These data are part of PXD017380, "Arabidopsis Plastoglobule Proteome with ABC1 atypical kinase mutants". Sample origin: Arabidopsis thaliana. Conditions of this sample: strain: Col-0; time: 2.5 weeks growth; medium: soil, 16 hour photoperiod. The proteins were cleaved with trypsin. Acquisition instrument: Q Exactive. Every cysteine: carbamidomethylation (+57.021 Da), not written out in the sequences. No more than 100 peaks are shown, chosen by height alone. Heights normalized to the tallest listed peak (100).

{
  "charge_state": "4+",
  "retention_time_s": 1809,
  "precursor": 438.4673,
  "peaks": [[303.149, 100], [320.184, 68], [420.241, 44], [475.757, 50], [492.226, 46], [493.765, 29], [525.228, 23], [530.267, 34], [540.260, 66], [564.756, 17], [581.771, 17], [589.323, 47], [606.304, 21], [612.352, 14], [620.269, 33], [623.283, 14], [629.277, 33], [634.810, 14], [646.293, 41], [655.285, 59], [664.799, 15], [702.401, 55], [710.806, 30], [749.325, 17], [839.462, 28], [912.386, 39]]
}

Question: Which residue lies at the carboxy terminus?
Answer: Lysine, i.e. K.

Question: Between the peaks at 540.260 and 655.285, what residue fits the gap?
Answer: For a gap of 115.025, the match is aspartate (D), with residue mass 115.027.

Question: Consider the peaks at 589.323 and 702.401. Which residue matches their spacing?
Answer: Taking the difference yields 113.078, in agreement with leucine or isoleucine (L/I), residue mass 113.084.

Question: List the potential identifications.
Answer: YRYGDEQHLEEALK
Reliability: almost certain

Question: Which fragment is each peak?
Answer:
| m/z | ion |
|---|---|
| 303.149 | b2-NH3 |
| 420.241 | y7^2+ |
| 475.757 | y8-NH3^2+ |
| 492.226 | internal RYGD |
| 525.228 | b8^2+ |
| 540.260 | b4 |
| 581.771 | b9^2+ |
| 589.323 | y5 |
| 606.304 | y10^2+ |
| 634.810 | y11^2+ |
| 646.293 | b10^2+ |
| 655.285 | b5 |
| 702.401 | y6 |
| 710.806 | b11^2+ |
| 839.462 | y7 |
| 912.386 | b7 |

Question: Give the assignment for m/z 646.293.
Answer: m/z 646.293 is due to b10^2+, that is, the first 10 residues (YRYGDEQHLE), charge 2+.